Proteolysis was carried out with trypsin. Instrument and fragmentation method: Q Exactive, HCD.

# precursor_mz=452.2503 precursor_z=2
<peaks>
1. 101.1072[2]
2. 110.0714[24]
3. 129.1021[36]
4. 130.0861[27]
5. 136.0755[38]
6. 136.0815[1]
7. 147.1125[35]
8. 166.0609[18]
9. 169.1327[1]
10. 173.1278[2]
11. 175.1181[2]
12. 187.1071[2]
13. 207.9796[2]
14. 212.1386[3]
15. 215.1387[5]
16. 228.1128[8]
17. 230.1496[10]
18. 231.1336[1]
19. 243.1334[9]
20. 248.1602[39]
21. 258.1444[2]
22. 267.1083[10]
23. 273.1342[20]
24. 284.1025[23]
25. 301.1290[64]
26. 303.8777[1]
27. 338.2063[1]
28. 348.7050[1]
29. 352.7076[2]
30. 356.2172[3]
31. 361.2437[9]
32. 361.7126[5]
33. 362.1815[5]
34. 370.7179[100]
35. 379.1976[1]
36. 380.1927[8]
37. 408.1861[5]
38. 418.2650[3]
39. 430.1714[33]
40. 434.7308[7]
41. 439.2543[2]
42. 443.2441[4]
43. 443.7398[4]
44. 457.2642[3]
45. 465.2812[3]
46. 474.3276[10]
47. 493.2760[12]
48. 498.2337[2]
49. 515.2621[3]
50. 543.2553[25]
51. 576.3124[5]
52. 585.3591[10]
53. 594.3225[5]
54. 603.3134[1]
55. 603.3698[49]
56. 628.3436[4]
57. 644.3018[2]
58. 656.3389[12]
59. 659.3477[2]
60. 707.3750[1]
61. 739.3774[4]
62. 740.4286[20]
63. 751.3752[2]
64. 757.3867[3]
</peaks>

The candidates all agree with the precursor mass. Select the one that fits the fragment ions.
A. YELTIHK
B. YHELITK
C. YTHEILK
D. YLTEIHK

B. Count the b and y ions that match: 5 for A, 13 for B, 6 for C and 5 for D.

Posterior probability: 0.99
Assigned peaks:
147.1125 y1
248.1602 y2
361.2437 y3
474.3276 y4
603.3698 y5
740.4286 y6
370.7179 y6^2
301.1290 b2
430.1714 b3
543.2553 b4
656.3389 b5
757.3867 b6
379.1976 b6^2
129.1021 y1-H2O
130.0861 y1-NH3
230.1496 y2-H2O
231.1336 y2-NH3
585.3591 y5-H2O
361.7126 y6-H2O^2
739.3774 b6-H2O
273.1342 a2
515.2621 a4
628.3436 a5
443.2441 precursor-H2O^2
443.7398 precursor-NH3^2
215.1387 IT internal
243.1334 EL internal
267.1083 HE internal
338.2063 ELI-H2O internal
356.2172 ELI internal
362.1815 HEL-H2O internal
380.1927 HEL internal
457.2642 ELIT internal
493.2760 HELI internal
101.1072 immonium K
110.0714 immonium H
136.0755 immonium Y